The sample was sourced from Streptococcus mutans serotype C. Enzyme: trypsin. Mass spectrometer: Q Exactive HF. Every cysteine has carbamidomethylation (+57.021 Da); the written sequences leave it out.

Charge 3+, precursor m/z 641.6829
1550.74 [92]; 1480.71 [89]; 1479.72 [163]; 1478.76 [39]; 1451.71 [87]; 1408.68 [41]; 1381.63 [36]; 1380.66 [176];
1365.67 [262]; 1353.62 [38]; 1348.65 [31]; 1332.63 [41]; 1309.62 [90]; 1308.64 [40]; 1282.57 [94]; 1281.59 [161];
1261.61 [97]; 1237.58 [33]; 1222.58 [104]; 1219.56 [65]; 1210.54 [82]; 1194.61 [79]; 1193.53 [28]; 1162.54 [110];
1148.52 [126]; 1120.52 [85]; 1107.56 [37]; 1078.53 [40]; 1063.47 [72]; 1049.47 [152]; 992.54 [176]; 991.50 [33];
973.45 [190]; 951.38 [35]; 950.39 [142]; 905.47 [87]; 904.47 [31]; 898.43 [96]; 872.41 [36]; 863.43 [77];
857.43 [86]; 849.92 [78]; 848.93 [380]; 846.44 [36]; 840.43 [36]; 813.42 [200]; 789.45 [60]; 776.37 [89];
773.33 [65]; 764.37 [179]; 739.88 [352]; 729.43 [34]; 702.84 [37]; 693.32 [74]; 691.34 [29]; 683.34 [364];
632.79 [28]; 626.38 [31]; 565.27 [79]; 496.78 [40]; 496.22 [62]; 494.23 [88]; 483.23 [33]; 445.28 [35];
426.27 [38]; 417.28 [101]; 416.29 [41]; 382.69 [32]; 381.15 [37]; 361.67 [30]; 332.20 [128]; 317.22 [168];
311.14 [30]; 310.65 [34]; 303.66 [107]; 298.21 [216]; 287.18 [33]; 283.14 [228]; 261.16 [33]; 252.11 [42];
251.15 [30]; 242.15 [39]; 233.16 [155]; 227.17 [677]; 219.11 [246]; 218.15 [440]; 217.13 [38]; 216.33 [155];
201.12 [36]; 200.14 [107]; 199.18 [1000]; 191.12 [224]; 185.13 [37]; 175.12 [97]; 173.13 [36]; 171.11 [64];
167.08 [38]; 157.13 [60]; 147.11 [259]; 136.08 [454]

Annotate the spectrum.
mz,ion
147.11,y1
218.15,y2
317.22,y3
416.29,y4
992.54,y8
496.78,y8^2+
1107.56,y9
1194.61,y10
1308.64,y11
1365.67,y12
683.34,y12^2+
1478.76,y13
739.88,y13^2+
813.42,y14^2+
848.93,y15^2+
905.47,y16^2+
227.17,b2
298.21,b3
445.28,b4
729.43,b7
200.14,y2-H2O
201.12,y2-NH3
1348.65,y12-NH3
840.43,y15-NH3^2+
199.18,a2
417.28,a4
157.13,int LA-CO
171.11,int IG
185.13,int LA
191.12,int AF-CO
219.11,int AF
233.16,int FI-CO
261.16,int FI
332.20,int LAF
136.08,immonium Y

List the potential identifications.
{"LLAFIGNSDYRQEVVAK": 0.99}

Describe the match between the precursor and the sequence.
The mass error is +0.4 ppm, as the calculated m/z is 641.6827.

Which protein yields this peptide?
RgpG (rgpG, Q9XDW8), residues 365 to 381; number of other genes with the same peptide: 1.

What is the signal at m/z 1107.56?
The annotation at m/z 1107.56 is y9, which stands for the last 9 residues (DYRQEVVAK), charge 1+.

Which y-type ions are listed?
y1, y2, y3, y4, y8, y9, y10, y11, y12, y13, y14, y15 and y16.